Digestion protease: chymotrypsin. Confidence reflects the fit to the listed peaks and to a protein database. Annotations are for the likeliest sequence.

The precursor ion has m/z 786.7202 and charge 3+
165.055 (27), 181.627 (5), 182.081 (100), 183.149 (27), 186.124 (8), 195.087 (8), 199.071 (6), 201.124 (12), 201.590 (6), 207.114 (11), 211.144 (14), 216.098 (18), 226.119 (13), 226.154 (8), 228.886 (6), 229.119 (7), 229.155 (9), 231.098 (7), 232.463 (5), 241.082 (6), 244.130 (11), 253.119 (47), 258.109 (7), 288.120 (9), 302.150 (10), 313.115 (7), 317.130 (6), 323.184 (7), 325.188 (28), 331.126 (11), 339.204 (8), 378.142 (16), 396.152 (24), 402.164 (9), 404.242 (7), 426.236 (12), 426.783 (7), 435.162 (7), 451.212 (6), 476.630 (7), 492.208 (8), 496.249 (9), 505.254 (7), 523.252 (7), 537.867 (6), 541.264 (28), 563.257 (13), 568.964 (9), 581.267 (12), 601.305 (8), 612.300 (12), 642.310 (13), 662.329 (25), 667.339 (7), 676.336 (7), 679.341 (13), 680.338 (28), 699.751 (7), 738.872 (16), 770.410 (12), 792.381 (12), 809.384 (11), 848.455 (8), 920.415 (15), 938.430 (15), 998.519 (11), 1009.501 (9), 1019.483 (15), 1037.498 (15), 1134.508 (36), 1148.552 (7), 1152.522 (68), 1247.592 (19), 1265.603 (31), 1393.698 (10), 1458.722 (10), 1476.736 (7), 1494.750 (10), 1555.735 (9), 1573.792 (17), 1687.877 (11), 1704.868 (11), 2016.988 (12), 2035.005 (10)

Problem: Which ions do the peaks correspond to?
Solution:
  182.08 y1 +Y
  253.12 y2 +A
  396.15 b3 +EEH
  581.27 b5 +GK
  680.34 b6 +V
  809.38 b7 +E
  938.43 b8 +E
  1037.50 b9 +V
  1152.52 b10 +D
  1265.60 b11 +I
  1393.70 b12 +K
  1494.75 b13 +T
  1704.87 b15 +PI
  2035.01 b18 +NTD
  241.08 b2-H2O
  378.14 b3-H2O
  435.16 b4-H2O
  563.26 b5-H2O
  662.33 b6-H2O
  920.42 b8-H2O
  1019.48 b9-H2O
  1134.51 b10-H2O
  1247.59 b11-H2O
  1476.74 b13-H2O
  738.87 b13-H2O++
  1573.79 b14-H2O
  2016.99 b18-H2O
  1009.50 b18-NH3++
  231.10 a2
  183.15 internal-PI-CO
  186.12 internal-GK
  195.09 internal-HG
  201.12 internal-VE-CO
  211.14 internal-PI
  216.10 internal-NT
  229.12 internal-VE
  258.11 internal-DAA
  288.12 internal-TDA
  313.12 internal-NTD-H2O
  323.18 internal-HGK
  325.19 internal-PIN
  331.13 internal-NTD
  402.16 internal-NTDA
  426.24 internal-TPIN
  541.26 internal-PINTD
  612.30 internal-PINTDA

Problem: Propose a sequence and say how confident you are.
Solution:
  EEHGKVEEVDIKTPINTDAAY | 99%

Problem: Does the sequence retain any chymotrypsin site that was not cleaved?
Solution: No.

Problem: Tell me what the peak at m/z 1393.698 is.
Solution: The ion b12 gives the peak at m/z 1393.698; it corresponds to the first 12 residues (EEHGKVEEVDIK), charge 1+.

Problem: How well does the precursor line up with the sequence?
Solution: We calculate m/z 786.7202, so the error is 0.0 ppm.